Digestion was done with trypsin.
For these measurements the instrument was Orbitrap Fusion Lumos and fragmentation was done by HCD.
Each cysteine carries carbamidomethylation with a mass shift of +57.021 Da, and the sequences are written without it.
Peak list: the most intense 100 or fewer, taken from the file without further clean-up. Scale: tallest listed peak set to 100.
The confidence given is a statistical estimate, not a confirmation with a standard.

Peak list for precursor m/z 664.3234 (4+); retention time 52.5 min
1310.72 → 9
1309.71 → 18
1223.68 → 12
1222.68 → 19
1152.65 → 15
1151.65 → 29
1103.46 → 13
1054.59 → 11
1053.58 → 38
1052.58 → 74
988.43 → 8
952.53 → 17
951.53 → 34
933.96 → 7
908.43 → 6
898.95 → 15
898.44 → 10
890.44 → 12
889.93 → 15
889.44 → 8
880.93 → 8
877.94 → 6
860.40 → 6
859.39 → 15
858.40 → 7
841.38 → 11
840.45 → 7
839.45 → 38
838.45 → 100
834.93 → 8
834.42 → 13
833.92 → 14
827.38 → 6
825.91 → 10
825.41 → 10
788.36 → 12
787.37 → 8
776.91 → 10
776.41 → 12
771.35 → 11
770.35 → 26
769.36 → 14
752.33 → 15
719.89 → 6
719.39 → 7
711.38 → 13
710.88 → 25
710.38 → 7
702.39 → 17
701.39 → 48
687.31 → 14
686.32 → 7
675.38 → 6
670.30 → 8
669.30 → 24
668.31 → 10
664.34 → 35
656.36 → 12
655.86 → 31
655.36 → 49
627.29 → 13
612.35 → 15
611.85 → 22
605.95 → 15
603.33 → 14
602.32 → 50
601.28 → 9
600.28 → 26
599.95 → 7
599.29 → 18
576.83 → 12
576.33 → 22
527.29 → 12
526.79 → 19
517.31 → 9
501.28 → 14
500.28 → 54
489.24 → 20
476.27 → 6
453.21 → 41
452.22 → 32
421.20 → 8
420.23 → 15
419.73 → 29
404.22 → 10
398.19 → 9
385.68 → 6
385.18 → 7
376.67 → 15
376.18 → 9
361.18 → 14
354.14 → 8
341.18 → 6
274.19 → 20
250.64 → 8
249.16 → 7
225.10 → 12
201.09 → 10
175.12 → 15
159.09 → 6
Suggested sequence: HSQ(+0.98)VFSTAEDNQSAVTIHVLQGER (prob. 0.70); alternatively HSQVFSTAEDNQSAVTIHVLQGER isolated at M+1 (prob. 0.15)
The 1 Da shift has two readings: isotope or deamidation.
What each peak is for the first candidate: 838.45 -> y7, 1052.58 -> y9, 602.32 -> y5, 655.36 -> y12^2, 701.39 -> y6, 453.21 -> b4, 839.45 -> y7 13C, 1053.58 -> y9 13C, 951.53 -> y8, 655.86 -> y12^2 13C, 1151.65 -> y10, 419.73 -> y7^2, 600.28 -> b5, 770.35 -> b7-H2O, 710.88 -> y13-NH3^2, 669.30 -> b6-H2O, 576.33 -> y10^2, 611.85 -> y11^2, 489.24 -> y4, 526.79 -> y9^2, 1222.68 -> y11, 1309.71 -> y12, 952.53 -> y8 13C, 702.39 -> y6 13C, 612.35 -> y11^2 13C, 889.93 -> y16-NH3^2, 175.12 -> y1, 420.23 -> y7^2 13C, 898.95 -> y16^2 13C, 859.39 -> b8, 1152.65 -> y10 13C, 361.18 -> y3, 603.33 -> y5 13C, 833.92 -> y15^2, 687.31 -> b6, 834.42 -> y15^2 13C, 1103.46 -> b10, 711.38 -> y13-NH3^2 13C, 225.10 -> b2, 776.41 -> y14^2, 1223.68 -> y11 13C, 527.29 -> y9^2 13C, 788.36 -> b7, 576.83 -> y10^2 13C, 656.36 -> y12^2 13C2, 890.44 -> y16-NH3^2 13C, 1054.59 -> y9 13C2, 771.35 -> b7-H2O 13C, 841.38 -> b8-H2O, 776.91 -> y14^2 13C, 201.09 -> internal AE, 898.44 -> y16^2, 825.41 -> y15-NH3^2, 825.91 -> y15-NH3^2 13C, 601.28 -> b5 13C, 1310.72 -> y12 13C, 834.93 -> y15^2 13C2, 354.14 -> b3, 421.20 -> b8-H2O^2, 889.44 -> y16-H2O^2, 988.43 -> b9, 670.30 -> b6-H2O 13C, 719.39 -> y13^2, 840.45 -> y7 13C2, 710.38 -> y13-H2O^2, 933.96 -> y17^2, 719.89 -> y13^2 13C, 385.68 -> b7-H2O^2, 860.40 -> b8 13C, 476.27 -> y8^2